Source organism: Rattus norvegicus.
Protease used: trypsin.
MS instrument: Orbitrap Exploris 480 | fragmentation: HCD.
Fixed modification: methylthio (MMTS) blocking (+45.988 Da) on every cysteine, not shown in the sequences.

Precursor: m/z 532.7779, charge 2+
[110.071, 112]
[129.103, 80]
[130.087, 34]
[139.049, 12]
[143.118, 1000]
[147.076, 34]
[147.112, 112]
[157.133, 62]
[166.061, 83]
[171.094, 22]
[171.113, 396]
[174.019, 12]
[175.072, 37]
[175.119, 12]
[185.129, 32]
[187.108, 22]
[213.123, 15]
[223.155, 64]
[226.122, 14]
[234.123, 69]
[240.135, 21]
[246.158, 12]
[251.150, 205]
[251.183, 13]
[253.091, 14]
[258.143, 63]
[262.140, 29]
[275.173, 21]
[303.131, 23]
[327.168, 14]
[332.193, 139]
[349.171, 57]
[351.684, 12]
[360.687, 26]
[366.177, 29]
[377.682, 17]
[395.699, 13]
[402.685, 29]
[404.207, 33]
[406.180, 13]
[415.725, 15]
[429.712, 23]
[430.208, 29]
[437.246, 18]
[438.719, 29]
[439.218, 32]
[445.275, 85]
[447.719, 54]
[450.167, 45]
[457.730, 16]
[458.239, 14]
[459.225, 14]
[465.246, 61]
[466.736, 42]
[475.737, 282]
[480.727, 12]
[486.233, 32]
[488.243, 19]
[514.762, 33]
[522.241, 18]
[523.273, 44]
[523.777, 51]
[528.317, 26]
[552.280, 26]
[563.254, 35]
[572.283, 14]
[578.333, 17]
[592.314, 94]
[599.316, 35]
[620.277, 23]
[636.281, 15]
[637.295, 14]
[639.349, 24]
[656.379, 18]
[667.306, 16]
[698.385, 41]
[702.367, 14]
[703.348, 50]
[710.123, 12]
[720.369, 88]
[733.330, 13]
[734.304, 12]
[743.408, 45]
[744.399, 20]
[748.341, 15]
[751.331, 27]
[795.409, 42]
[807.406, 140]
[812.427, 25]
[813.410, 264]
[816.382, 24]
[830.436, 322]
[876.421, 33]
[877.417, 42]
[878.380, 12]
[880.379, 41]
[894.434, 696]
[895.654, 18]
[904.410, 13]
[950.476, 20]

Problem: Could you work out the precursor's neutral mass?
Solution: Neutral mass: 1063.541 Da; formula: (m/z − 1.00728) × 2.

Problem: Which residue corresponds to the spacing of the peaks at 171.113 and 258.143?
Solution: That is a gap of 87.030, so it matches serine (S) (residue mass 87.032).

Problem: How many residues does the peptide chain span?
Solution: The peptide is 10 residues long.

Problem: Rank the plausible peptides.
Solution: AVSSQM[+15.9949]IGQK
Assignment confidence: secure

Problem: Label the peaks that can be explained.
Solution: 129.103 -> y1-H2O, 130.087 -> y1-NH3, 143.118 -> a2, 147.076 -> internal SS-CO, 147.112 -> y1, 171.113 -> b2, 175.072 -> internal SS, 187.108 -> internal VS, 240.135 -> b3-H2O, 258.143 -> b3, 275.173 -> y2, 303.131 -> internal SSQ, 327.168 -> b4-H2O, 332.193 -> y3, 360.687 -> y6++, 395.699 -> y7-NH3++, 404.207 -> y7++, 438.719 -> y8-H2O++, 439.218 -> y8-H2O++ isotope, 445.275 -> y4, 447.719 -> y8++, 450.167 -> internal SSQM[+15.9949], 488.243 -> y9-H2O++, 523.777 -> precursor-H2O++, 528.317 -> y5-CH4SO, 592.314 -> y5, 620.277 -> b6, 703.348 -> y6-NH3, 720.369 -> y6, 743.408 -> y7-CH4SO, 807.406 -> y7, 830.436 -> y8-CH4SO, 876.421 -> y8-H2O, 877.417 -> y8-NH3, 894.434 -> y8

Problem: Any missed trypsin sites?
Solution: No.

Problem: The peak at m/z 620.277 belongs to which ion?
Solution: You are looking at b6 at m/z 620.277, which corresponds to the first 6 residues (AVSSQM), charge 1+.

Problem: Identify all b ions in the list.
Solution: b2, b3 and b6.

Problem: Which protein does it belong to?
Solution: Succinate--CoA ligase [ADP-forming] subunit beta, mitochondrial (Sucla2, A0A8I6A1U8), residues 132 to 141; number of other genes with the same peptide: 1.